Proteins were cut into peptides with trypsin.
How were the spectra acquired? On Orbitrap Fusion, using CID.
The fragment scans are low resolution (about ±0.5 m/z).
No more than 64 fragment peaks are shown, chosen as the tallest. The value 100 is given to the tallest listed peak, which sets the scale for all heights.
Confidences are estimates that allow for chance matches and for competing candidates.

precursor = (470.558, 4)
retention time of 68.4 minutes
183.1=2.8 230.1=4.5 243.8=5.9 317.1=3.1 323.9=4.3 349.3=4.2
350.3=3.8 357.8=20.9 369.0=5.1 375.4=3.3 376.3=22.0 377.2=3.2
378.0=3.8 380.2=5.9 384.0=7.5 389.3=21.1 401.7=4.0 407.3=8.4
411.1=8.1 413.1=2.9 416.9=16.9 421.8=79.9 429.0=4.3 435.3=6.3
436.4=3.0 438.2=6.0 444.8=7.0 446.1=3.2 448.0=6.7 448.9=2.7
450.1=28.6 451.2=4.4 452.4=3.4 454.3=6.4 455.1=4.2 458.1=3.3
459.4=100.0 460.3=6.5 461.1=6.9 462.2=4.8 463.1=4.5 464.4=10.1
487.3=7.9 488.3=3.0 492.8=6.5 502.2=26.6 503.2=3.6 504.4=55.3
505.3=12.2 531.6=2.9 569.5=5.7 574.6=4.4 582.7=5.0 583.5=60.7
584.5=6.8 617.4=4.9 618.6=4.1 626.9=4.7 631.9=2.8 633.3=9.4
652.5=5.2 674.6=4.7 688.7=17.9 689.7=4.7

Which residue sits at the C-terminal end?
Lysine (K).

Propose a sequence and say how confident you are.
(tmt)-K(tmt)RPEPVPIQK(tmt) 0.95

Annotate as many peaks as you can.
459.4 b8(3+), 421.8 b7(3+), 583.5 b6(2+), 504.4 y2, 502.2 b9(3+), 376.3 y1, 389.3 b6(3+), 357.8 y4(2+), 688.7 b8(2+), 505.3 y2 M+1, 407.3 y5(2+), 617.4 y3, 377.2 y1 M+1